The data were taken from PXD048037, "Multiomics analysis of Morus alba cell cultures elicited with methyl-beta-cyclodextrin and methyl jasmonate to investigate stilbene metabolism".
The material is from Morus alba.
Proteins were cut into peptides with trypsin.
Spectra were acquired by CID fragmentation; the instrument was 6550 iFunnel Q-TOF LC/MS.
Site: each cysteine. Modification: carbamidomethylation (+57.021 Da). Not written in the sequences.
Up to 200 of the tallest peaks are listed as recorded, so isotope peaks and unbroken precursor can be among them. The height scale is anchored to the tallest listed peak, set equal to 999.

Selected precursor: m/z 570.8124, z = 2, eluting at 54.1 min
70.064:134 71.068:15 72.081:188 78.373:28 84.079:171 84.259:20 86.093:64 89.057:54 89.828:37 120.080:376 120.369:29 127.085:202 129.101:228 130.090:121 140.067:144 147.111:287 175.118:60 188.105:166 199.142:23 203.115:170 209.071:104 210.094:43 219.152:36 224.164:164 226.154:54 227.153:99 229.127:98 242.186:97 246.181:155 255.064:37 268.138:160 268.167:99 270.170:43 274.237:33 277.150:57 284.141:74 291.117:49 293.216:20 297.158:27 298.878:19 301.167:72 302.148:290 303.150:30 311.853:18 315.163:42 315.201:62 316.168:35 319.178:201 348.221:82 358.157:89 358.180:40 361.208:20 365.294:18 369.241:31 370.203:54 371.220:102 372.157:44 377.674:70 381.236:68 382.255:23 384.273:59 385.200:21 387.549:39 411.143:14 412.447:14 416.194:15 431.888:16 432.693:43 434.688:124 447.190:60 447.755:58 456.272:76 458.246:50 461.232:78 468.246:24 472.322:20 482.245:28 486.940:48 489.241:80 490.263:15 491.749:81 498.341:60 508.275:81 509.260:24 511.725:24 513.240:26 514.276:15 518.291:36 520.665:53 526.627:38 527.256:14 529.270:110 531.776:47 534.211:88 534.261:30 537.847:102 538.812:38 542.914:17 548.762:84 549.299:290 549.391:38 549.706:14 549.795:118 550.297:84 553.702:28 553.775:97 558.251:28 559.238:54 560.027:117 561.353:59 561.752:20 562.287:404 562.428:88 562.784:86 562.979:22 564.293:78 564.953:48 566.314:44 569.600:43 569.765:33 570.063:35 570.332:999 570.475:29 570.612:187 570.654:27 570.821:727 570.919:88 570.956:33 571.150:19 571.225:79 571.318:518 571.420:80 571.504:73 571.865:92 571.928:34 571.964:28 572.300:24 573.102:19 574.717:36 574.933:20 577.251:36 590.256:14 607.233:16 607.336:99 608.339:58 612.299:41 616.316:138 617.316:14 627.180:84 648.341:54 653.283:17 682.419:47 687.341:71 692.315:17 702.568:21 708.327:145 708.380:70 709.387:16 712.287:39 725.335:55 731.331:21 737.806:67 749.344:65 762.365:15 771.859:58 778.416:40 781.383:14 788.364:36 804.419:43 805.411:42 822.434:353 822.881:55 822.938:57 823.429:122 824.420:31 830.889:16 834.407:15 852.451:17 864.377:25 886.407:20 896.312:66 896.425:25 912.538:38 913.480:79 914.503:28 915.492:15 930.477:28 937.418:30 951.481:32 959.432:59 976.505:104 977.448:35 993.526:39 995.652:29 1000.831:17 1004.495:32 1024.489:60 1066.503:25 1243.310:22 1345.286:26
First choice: FK(carb)NTVFDVK (very likely, 90%)
PTMs: carbamylation on K2 | Theoretical neutral mass: 1139.5975 Da | Intensity explained: 25% | Order taken from the database: none
Explained peaks: 72.081: imm. V | 84.079: imm. K-NH3 | 120.080: imm. F | 129.101: y1-H2O | 147.111: y1 | 246.181: y2 | 301.167: b2-H2O | 302.148: b2-NH3 | 303.150: b2-NH3 isotope | 315.163: internal NTV | 319.178: b2 | 361.208: y3 | 416.194: b3-NH3 | 489.241: b8-NH3++ | 490.263: y4-H2O | 508.275: y4 | 534.261: b4 | 562.287: p-NH3++ | 562.784: p-NH3++ isotope | 607.336: y5 | 608.339: y5 isotope | 616.316: b5-NH3 | 617.316: b5-NH3 isotope | 708.380: y6 | 709.387: y6 isotope | 804.419: y7-H2O | 805.411: y7-NH3 | 822.434: y7 | 976.505: b8-H2O | 977.448: b8-NH3 | 993.526: y8